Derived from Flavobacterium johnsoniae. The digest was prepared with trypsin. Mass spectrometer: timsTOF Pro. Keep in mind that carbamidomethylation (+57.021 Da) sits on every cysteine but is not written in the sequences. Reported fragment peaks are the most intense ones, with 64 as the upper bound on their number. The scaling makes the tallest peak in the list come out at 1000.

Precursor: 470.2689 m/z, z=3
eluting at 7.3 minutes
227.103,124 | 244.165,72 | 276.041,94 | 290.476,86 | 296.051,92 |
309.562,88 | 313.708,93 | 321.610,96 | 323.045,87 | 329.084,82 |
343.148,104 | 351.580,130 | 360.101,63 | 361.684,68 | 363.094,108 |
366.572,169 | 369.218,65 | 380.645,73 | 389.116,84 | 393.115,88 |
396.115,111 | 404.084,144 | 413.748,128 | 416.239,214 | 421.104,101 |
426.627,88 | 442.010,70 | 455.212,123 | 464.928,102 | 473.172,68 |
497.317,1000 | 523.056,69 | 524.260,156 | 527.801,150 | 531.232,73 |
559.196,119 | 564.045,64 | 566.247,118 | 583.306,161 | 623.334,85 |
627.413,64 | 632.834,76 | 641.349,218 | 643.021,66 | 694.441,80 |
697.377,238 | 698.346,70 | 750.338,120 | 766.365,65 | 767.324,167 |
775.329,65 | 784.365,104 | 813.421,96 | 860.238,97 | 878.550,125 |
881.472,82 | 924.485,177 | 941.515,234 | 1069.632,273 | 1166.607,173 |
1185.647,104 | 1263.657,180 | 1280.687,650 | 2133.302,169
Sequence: KPEIDNSKPRPK
ID confidence: 0.99
Elemental formula: C61H105N19O19; Theoretical neutral mass: 1407.7834 Da; Error: +1.0 ppm; Share of listed intensity explained: 38%; Bond coverage: 6 of 11; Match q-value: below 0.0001; Stretches of unproven order: P2-E3, N6-K8, P9-R10, P11-K12
Explained peaks: 244.17 [y2], 497.32 [y4], 413.75 [y7++], 941.52 [y8], 527.80 [y9++], 1280.69 [y11], 583.31 [b5], 694.44 [y6-H2O], 924.49 [y8-NH3], 1166.61 [y10-NH3], 1263.66 [y11-NH3], 766.37 [b7-H2O], 623.33 [b11-NH3++], 455.21 [int PEID]